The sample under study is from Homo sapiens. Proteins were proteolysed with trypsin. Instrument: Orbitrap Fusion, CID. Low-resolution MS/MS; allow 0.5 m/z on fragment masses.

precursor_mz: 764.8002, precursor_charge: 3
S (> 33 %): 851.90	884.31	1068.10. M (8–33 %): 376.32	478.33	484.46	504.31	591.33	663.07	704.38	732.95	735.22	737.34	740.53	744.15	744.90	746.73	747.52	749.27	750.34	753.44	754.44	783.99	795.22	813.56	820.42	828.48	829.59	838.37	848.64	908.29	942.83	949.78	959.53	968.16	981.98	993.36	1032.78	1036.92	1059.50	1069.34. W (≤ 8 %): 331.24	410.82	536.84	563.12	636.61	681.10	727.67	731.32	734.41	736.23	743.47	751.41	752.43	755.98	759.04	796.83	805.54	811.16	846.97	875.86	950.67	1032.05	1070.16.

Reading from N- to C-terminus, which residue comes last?
Lysine (K)

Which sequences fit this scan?
[TMT6plex]-TFLLTYVLQRPNLQK[TMT6plex]
Estimated confidence: 99%

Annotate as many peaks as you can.
y1 at 376.32, y2 at 504.31, y4 at 731.32, y5 at 828.48, y9++ at 663.07, y10++ at 744.90, y11++ at 795.22, y12++ at 851.90, y13++ at 908.29, y14++ at 981.98, b1 at 331.24, b2 at 478.33, b3 at 591.33, b4 at 704.38, b5 at 805.54, b10++ at 732.95, b12++ at 838.37, b14++ at 959.53, p-H2O+++ at 759.04, y5 isotope at 829.59